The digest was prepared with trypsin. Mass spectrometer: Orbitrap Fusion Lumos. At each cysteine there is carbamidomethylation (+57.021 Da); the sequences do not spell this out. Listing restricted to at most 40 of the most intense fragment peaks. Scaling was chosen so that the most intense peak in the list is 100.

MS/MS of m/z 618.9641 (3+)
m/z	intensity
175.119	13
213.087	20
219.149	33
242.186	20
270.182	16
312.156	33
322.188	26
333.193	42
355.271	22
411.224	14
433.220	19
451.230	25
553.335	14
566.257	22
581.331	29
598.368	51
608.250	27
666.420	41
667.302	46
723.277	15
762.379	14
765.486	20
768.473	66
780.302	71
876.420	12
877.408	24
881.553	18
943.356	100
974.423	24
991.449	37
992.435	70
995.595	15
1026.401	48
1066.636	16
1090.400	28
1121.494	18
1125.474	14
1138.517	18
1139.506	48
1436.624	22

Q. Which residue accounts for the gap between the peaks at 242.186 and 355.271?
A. They sit 113.085 apart, and that matches leucine or isoleucine (L/I) (residue mass 113.084).

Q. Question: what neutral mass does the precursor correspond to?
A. With 1.00728 as the proton mass, (m/z − 1.00728) × 3 = 1853.870 Da.

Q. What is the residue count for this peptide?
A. A total of 15 residues.

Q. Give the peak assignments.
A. 333.19 [y2]; 608.25 [y4]; 723.28 [y5]; 780.30 [y6]; 943.36 [y7]; 1090.40 [y8]; 242.19 [b2]; 355.27 [b3]; 666.42 [b6]; 765.49 [b7]; 1026.40 [y8-CH4SO]; 1125.47 [y9-CH4SO]; 1436.62 [y12-CH4SO]; 312.16 [int(PDV)]; 411.22 [int(PDVV)]

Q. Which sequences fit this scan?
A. IKIPDVVM(ox)YGDCDWK (0.99)

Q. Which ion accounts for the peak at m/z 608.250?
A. m/z 608.250 is y4: the last 4 residues (CDWK), charge 1+.

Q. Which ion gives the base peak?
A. The signal at m/z 943.356 corresponds to y7, namely the last 7 residues (YGDCDWK), charge 1+.

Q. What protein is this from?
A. Cytosol aminopeptidase (g.22067, A0A1B6F8M8, Cuerna arida), residues 193 to 207.

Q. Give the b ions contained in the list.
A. b2, b3, b6 and b7.